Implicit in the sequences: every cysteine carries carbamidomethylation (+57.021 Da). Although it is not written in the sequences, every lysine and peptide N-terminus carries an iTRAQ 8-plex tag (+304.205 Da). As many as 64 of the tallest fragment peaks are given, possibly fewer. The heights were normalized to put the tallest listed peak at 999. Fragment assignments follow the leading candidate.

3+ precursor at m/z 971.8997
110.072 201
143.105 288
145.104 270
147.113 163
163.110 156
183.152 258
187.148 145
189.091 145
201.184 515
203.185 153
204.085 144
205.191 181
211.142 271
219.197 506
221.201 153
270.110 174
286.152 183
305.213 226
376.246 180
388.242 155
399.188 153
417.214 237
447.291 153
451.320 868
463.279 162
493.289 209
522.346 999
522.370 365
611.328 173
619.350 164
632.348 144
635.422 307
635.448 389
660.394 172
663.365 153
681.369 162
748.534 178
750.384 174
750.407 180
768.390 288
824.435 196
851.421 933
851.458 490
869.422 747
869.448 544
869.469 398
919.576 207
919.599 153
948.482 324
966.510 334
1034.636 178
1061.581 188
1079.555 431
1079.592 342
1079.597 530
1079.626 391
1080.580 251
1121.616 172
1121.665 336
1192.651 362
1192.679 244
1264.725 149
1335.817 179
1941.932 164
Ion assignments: 305.213 = cleaved tag; 451.320 = y1; 493.289 = b2; 522.346 = y2; 635.448 = y3; 663.365 = b4-H2O; 681.369 = b4; 748.534 = y4; 750.384 = b5-H2O; 768.390 = b5; 851.458 = b6-H2O; 869.448 = b6; 919.599 = y6; 948.482 = b7-H2O; 966.510 = b7; 1061.581 = b8-H2O; 1079.592 = b8; 1121.665 = y8; 1192.679 = b9
Possible identities:
1. TSSTSTPLIATDVTISDGNLIAK (0.99)
PTMs: only the fixed ones; Elemental formula: C112[13C]14H217N31[15N]2O44; Theoretical neutral mass: 2912.6168 Da; Matched intensity: 36%; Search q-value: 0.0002; Neutral mass: 2912.677 Da; Residues the ladder does not order: T1-S2, S3-T4, A10-I15, S16-D17, G18-N19

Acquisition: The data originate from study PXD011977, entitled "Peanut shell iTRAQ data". The material is from Arachis hypogaea. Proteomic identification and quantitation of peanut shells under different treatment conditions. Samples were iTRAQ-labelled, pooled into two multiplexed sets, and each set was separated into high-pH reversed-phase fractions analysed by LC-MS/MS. The digesting enzyme was trypsin. Instrument of acquisition: TripleTOF 5600.